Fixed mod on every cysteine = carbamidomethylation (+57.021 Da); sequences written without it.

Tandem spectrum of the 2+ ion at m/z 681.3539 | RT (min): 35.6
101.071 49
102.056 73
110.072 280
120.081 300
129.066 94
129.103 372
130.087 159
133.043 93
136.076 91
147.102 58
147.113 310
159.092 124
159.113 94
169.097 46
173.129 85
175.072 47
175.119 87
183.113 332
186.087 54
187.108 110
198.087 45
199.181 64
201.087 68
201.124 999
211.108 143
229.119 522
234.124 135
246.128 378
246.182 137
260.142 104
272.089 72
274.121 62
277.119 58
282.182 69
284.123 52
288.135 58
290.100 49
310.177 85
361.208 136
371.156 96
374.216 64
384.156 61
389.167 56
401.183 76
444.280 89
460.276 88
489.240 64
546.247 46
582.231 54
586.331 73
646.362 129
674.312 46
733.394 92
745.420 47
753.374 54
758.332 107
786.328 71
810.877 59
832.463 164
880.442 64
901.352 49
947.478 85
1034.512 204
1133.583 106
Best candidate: EVVSDSVWVDVK, 99%
PTMs: none; Chemical formula: C61H96N14O21; Theoretical neutral mass: 1360.6874 Da; Precursor mass error: +4.3 ppm; Bond coverage: 10 of 11; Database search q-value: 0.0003; Protein's organism: Salmo salar; Order taken from the database: E1-V2
Matched peaks:
101.071 49 unknown
102.056 73 a1
110.072 280 unknown
120.081 300 unknown
129.066 94 unknown
129.103 372 y1-H2O
130.087 159 y1-NH3
133.043 93 unknown
136.076 91 unknown
147.102 58 unknown
147.113 310 y1
159.092 124 imm W
159.113 94 VS-CO internal
169.097 46 VS-H2O internal
173.129 85 unknown
175.072 47 unknown
175.119 87 unknown
183.113 332 unknown
186.087 54 unknown
187.108 110 VS internal
198.087 45 unknown
199.181 64 unknown
201.087 68 unknown
201.124 999 a2
211.108 143 b2-H2O
229.119 522 b2
234.124 135 unknown
246.128 378 unknown
246.182 137 y2
260.142 104 unknown
272.089 72 SDS-H2O internal
274.121 62 unknown
277.119 58 unknown
282.182 69 unknown
284.123 52 unknown
288.135 58 unknown
290.100 49 SDS internal
310.177 85 b3-H2O
361.208 136 y3
371.156 96 unknown
374.216 64 unknown
384.156 61 unknown
389.167 56 VSDS internal
401.183 76 WVD internal
444.280 89 unknown
460.276 88 y4
489.240 64 unknown
546.247 46 unknown
582.231 54 unknown
586.331 73 unknown
646.362 129 y5
674.312 46 unknown
733.394 92 unknown
745.420 47 y6
753.374 54 unknown
758.332 107 unknown
786.328 71 unknown
810.877 59 unknown
832.463 164 y7
880.442 64 unknown
901.352 49 unknown
947.478 85 y8
1034.512 204 y9
1133.583 106 y10

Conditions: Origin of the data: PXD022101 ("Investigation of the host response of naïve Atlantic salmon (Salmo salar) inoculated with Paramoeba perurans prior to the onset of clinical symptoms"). The analysed material came from Salmo salar. The sample: material: blood serum. Digestion: trypsin. Fragment spectra were generated by HCD and measured on Q Exactive.